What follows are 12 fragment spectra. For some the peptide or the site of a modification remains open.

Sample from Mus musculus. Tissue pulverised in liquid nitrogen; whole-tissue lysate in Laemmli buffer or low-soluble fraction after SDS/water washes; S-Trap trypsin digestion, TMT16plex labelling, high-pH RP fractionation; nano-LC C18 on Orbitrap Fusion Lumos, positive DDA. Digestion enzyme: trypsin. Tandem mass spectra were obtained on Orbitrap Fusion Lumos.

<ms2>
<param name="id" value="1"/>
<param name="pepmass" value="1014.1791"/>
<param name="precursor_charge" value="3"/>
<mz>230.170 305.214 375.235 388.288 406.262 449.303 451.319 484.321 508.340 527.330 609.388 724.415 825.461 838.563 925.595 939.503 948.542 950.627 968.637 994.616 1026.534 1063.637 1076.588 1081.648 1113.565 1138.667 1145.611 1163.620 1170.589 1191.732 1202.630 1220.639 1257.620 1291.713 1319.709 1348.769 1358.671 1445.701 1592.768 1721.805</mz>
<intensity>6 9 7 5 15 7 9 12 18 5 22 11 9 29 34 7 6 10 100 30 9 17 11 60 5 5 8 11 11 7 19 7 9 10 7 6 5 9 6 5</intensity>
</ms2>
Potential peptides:
1) [+304.2071]-TK[+304.2071]SC[+47.9847]SGVEFSTSGSSNTDTGK[+304.2071] [low]
Peaks accounted for: 305.21 = cleaved tag, 406.26 = b1, 451.32 = y1, 508.34 = y2, 609.39 = y3, 724.42 = y4, 825.46 = y5, 838.56 = b2, 925.60 = b3, 939.50 = y6, 1026.53 = y7, 1076.59 = b4, 1113.57 = y8, 1145.61 = b5-H2O, 1163.62 = b5, 1170.59 = y9, 1202.63 = b6-H2O, 1220.64 = b6, 1257.62 = y10, 1291.71 = a7, 1319.71 = b7, 1358.67 = y11, 1445.70 = y12, 1592.77 = y13, 1721.81 = y14

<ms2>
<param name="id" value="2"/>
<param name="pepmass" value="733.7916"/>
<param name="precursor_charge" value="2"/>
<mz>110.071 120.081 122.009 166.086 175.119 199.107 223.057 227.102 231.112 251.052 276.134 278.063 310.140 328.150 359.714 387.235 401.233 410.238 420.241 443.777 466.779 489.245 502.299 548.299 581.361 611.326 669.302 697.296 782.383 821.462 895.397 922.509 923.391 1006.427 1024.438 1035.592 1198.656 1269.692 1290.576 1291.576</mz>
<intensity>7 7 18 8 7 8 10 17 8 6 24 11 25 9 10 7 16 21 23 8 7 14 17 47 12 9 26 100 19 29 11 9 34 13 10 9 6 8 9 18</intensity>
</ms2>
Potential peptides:
1) [+304.2071]-DQC[+45.9877]PETC[+45.9877]QF [high]
Protein: Agrin (Agrn, A2ASQ1); Protein positions: 288-296
Peaks accounted for: 120.08 = Imm-F, 166.09 = y1, 199.11 = int(PE-CO), 223.06 = int(TC[+45.9877]-CO), 227.10 = int(PE), 251.05 = int(TC[+45.9877]), 276.13 = y2-H2O, 278.06 = int(QC[+45.9877]), 310.14 = int(PET-H2O), 328.15 = int(PET), 420.24 = b1, 548.30 = b2, 669.30 = a3, 697.30 = b3, 895.40 = a5, 923.39 = b5, 1006.43 = b6-H2O, 1024.44 = b6

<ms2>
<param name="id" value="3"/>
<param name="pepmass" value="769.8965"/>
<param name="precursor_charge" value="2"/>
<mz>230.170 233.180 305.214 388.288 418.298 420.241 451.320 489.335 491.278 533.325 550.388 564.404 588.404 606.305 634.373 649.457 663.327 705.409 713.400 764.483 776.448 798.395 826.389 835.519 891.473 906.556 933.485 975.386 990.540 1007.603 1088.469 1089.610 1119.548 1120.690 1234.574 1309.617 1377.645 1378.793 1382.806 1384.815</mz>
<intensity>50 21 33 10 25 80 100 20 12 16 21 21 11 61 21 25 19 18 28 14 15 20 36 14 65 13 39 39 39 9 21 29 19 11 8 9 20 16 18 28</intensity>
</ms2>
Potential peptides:
1) [+304.2071]-DAN[+0.9840]GYC[+45.9877]IK[+304.2071] [high]
Protein: Long-chain fatty acid transport protein 2 (Slc27a2, O35488); Protein positions: 409-416
Peaks accounted for: 305.21 = cleaved tag, 420.24 = b1, 451.32 = y1, 491.28 = b2, 564.40 = y2, 606.31 = b3, 663.33 = b4, 713.40 = y3, 798.40 = a5, 826.39 = b5, 933.49 = y5, 975.39 = b6, 1088.47 = b7, 1119.55 = y7

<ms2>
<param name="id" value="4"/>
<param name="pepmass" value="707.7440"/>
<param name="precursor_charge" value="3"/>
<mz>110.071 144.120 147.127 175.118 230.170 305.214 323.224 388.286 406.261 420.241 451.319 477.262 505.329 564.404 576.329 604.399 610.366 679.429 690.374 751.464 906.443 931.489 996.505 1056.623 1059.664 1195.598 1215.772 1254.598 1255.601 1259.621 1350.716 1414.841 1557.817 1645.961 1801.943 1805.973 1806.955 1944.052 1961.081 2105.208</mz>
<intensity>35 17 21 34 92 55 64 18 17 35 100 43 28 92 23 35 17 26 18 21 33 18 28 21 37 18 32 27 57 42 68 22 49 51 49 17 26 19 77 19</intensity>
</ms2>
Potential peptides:
1) (+304.21)-GDVNTDRPGLLDLK(+304.21) [very high]
Calculated mass: 2120.2087 Da; Protein: Acyl-CoA-binding protein (Dbi, P31786); Protein positions: 38-51
Peaks accounted for: 305.21 = cleaved tag, 451.32 = y1, 477.26 = b2, 564.40 = y2, 576.33 = b3, 679.43 = y3, 690.37 = b4, 906.44 = b6, 1059.66 = y7, 1215.77 = y8, 1557.82 = b12

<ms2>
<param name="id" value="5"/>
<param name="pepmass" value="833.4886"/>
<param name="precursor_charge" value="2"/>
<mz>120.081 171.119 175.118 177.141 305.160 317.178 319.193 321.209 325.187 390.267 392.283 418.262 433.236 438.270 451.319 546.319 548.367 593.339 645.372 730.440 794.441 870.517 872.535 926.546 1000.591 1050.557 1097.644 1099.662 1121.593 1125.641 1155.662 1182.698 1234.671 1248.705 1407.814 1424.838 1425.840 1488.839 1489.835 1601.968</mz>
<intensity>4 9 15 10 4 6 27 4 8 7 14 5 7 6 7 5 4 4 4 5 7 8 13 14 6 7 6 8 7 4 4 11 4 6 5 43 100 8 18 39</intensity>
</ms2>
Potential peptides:
1) (+304.21)-VM(+31.99)VQPINLIFR [low]
Peaks accounted for: 120.08 = Imm-F, 175.12 = y1, 305.16 = y2-NH3, 645.37 = y5-NH3, 794.44 = b4, 872.54 = y7, 1000.59 = y8, 1099.66 = y9

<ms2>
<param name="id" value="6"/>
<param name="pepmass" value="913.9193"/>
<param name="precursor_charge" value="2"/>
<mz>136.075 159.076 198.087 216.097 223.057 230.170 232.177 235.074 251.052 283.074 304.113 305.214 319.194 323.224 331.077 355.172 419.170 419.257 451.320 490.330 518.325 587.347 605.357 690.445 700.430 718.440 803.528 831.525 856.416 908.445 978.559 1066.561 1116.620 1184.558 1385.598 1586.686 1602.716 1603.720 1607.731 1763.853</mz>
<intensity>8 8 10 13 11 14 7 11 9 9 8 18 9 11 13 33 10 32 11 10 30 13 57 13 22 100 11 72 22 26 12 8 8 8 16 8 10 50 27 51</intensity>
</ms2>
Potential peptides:
1) [+304.2071]-NVSLIM[+15.9949]SDTGGTC[+45.9877]Y [high]
Protein: Immunoglobulin heavy constant mu (Ighm, P01872); Protein positions: 441-454
Peaks accounted for: 136.08 = Imm-Y, 159.08 = int(TG), 198.09 = int(TGG-H2O), 216.10 = int(TGG), 223.06 = int(TC[+45.9877]-CO), 235.07 = int(M[+15.9949]S), 251.05 = int(TC[+45.9877]), 304.11 = int(SDT), 305.21 = cleaved tag, 331.08 = y2, 419.26 = b1, 490.33 = a2, 518.33 = b2, 587.35 = b3-H2O, 605.36 = b3, 690.45 = a4, 700.43 = b4-H2O, 718.44 = b4, 803.53 = a5, 831.53 = b5, 978.56 = b6, 1116.62 = b8-CH4SO

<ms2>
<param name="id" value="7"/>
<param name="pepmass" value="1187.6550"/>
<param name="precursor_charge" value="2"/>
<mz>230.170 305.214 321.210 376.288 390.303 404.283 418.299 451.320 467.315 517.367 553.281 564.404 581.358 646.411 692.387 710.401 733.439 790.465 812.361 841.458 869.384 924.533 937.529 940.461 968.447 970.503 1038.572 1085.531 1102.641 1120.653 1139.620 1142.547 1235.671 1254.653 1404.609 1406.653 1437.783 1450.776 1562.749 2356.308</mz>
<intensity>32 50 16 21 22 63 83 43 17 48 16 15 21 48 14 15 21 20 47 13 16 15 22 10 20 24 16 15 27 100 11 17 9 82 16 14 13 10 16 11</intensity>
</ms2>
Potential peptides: no peptide assigned

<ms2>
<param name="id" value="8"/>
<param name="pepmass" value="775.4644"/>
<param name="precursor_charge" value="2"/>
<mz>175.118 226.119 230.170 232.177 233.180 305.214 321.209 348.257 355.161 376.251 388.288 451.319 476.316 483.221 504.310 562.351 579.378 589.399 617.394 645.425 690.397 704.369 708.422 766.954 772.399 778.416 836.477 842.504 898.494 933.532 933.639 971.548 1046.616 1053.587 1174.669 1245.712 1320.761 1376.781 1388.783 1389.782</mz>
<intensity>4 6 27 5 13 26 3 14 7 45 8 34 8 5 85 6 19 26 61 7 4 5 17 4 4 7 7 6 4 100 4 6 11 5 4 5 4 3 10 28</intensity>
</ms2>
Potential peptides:
1) (+304.21)-AQLPQEQK(+304.21) [very high]
Calculated mass: 1548.9121 Da; Protein: Catenin alpha-1 (Ctnna1, P26231); Protein positions: 674-681
Peaks accounted for: 226.12 = int(PQ), 305.21 = cleaved tag, 348.26 = a1, 355.16 = int(PQE), 376.25 = b1, 451.32 = y1, 476.32 = a2, 483.22 = int(PQEQ), 504.31 = b2, 562.35 = y2-NH3, 579.38 = y2, 589.40 = a3, 617.39 = b3, 708.42 = y3, 766.95 = precursor-NH3^2, 836.48 = y4, 842.50 = b5, 933.53 = y5, 971.55 = b6, 1046.62 = y6, 1174.67 = y7

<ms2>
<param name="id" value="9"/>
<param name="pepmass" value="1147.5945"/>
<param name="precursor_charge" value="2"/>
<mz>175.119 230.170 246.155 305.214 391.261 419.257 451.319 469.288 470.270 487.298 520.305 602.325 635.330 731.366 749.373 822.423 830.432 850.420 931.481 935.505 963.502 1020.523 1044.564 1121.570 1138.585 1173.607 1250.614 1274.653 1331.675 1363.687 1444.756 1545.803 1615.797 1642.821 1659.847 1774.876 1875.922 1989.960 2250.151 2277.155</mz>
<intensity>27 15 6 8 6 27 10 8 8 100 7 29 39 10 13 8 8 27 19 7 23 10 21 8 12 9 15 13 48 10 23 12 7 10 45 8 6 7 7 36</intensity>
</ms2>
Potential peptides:
1) (+304.21)-NTDNTLGTEITVEDQLAR [very high]
Calculated mass: 2293.1722 Da; Protein: Non-selective voltage-gated ion channel VDAC1 (Vdac1, Q60932); Protein positions: 89-106
Peaks accounted for: 175.12 = y1, 246.16 = y2, 305.21 = cleaved tag, 391.26 = a1, 419.26 = b1, 469.29 = y4-H2O, 470.27 = y4-NH3, 487.30 = y4, 520.31 = b2, 602.33 = y5, 635.33 = b3, 731.37 = y6, 749.37 = b4, 822.42 = a5, 830.43 = y7, 850.42 = b5, 931.48 = y8, 935.51 = a6, 963.50 = b6, 1020.52 = b7, 1044.56 = y9, 1121.57 = b8, 1138.59 = precursor-H2O^2, 1173.61 = y10, 1250.61 = b9, 1274.65 = y11, 1331.68 = y12, 1363.69 = b10, 1444.76 = y13, 1545.80 = y14, 1642.82 = y15-NH3, 1659.85 = y15, 1774.88 = y16, 1875.92 = y17

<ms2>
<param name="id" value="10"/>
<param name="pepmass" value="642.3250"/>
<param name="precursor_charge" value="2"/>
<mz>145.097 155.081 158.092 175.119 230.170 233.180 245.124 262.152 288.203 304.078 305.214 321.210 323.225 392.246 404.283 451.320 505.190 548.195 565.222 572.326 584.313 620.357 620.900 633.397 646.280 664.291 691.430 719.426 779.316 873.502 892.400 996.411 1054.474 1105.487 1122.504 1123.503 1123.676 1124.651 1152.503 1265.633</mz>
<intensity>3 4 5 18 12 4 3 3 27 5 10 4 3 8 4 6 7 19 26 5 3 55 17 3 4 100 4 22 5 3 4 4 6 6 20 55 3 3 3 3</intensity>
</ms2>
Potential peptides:
1) [+304.2071]-SLDVPGC[+45.9877]SR [high]
Protein: Laminin subunit beta-2 (Lamb2, Q61292); Protein positions: 39-47
Peaks accounted for: 155.08 = int(PG), 158.09 = y1-NH3, 175.12 = y1, 245.12 = y2-NH3, 262.15 = y2, 304.08 = int(PGC[+45.9877]), 305.21 = cleaved tag, 392.25 = b1, 548.20 = y5-NH3, 565.22 = y5, 620.36 = b3, 646.28 = y6-H2O, 664.29 = y6, 691.43 = a4, 719.43 = b4, 779.32 = y7, 873.50 = b6, 892.40 = y8

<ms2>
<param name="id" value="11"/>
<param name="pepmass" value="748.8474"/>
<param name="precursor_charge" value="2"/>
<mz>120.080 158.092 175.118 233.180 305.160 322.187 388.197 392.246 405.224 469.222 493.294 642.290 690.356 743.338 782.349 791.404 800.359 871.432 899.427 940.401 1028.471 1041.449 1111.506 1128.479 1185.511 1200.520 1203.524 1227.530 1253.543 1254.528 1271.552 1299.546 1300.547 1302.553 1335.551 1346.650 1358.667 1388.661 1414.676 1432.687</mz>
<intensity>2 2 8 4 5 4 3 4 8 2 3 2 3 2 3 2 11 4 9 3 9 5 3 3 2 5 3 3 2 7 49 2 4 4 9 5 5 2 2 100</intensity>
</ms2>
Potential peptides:
1) [+304.2071]-STC[+45.9877]SLDAM[+15.9949]FR [high]
Protein: Modified fragile X mental retardation protein (Fmr1, Q925S6); Protein positions: 62-71
Peaks accounted for: 120.08 = Imm-F, 158.09 = y1-NH3, 175.12 = y1, 305.16 = y2-NH3, 322.19 = y2, 392.25 = b1, 405.22 = y3-CH4SO, 469.22 = y3, 493.29 = b2, 642.29 = b3, 791.40 = y7-CH4SO, 940.40 = y8-CH4SO, 1028.47 = b7, 1041.45 = y9-CH4SO, 1111.51 = b8-CH4SO

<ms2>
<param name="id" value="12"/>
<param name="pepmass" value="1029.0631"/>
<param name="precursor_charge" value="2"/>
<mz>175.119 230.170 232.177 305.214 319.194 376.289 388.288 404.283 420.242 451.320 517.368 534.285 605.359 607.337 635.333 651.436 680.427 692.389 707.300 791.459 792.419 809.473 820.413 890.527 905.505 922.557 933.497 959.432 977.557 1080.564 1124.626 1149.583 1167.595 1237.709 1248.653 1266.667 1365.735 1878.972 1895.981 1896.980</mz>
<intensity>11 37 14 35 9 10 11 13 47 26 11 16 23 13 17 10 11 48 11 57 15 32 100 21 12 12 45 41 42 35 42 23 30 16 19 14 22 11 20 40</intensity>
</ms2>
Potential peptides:
1) (+304.21)-DNTGQIFSVVSN(-17.03)GK(+304.21) [moderate]
Peaks accounted for: 305.21 = cleaved tag, 420.24 = b1, 451.32 = y1, 534.29 = b2, 605.36 = y3, 607.34 = a3, 635.33 = b3, 692.39 = y4, 791.46 = y5, 792.42 = a5, 820.41 = b5, 890.53 = y6, 905.51 = a6, 933.50 = b6, 977.56 = y7, 1080.56 = b7, 1124.63 = y8, 1149.58 = b8-H2O, 1167.60 = b8, 1237.71 = y9, 1248.65 = b9-H2O, 1266.67 = b9, 1365.74 = b10